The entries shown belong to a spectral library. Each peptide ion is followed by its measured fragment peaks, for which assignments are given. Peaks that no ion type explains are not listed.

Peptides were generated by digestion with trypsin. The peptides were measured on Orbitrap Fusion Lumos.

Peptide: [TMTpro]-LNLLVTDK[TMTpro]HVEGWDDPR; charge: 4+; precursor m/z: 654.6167
110.071:9 Imm-H
175.118:12 y1
209.139:1 int. HV-CO
237.134:1 int. HV
254.161:2 y2-H2O
255.145:7 y2-NH3
272.171:100 y2
305.214:4 whole tag
390.302:1 a1
418.298:4 b1
532.341:16 b2
548.341:10 b9^3
581.364:6 b10^3
624.378:3 b11^3
624.713:5 b11^3 13C
645.424:20 b3
649.382:4 int. TDK[TMTpro]
753.479:17 b8^2
758.511:12 b4
782.097:8 b15^3
822.007:3 b9^2
857.581:5 b5
874.365:3 y7
879.939:1 y12^2
973.435:2 y8
1073.653:4 b7
1110.498:1 y9
Confidence in the match: 0.99

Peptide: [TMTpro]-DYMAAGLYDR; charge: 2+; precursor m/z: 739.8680
175.119:84 y1
305.214:30 whole tag
420.243:37 b1
714.346:36 b3
785.384:42 b4
856.425:18 b5
913.443:52 b6
1059.494:100 y9
Confidence in the match: 0.99

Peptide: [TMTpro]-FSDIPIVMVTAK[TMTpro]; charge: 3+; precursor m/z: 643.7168
183.149:3 int. IP-CO
203.121:7 int. VM-CO
211.144:12 int. IP
231.115:5 int. VM
310.212:8 int. PIV
451.319:31 y1
452.281:5 b1
522.356:28 y2
623.403:51 y3
654.341:43 b3
722.473:13 y4
739.430:3 y11^2
767.424:100 b4
853.512:8 y5
864.475:3 b5
952.585:3 y6
977.559:35 b6
1076.635:10 b7
Confidence in the match: 0.99

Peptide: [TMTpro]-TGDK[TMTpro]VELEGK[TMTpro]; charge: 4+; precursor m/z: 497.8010
215.139:13 int. EL-CO
225.123:4 int. EL-H2O
226.164:12 y1^2
229.118:8 int. VE
243.134:10 int. EL
254.674:8 y2^2
305.214:37 whole tag
310.190:6 y3-H2O^2
378.267:6 a1
451.319:30 y1
505.809:100 b4^2
508.341:90 y2
546.338:13 b5-H2O^2
555.344:41 b5^2
578.312:19 b3
605.360:13 int. GDK[TMTpro]
610.859:19 b6-H2O^2
619.368:16 y3-H2O
619.865:70 b6^2
637.383:55 y3
676.406:6 b7^2
750.466:21 y4
879.512:5 y5
Confidence in the match: 0.99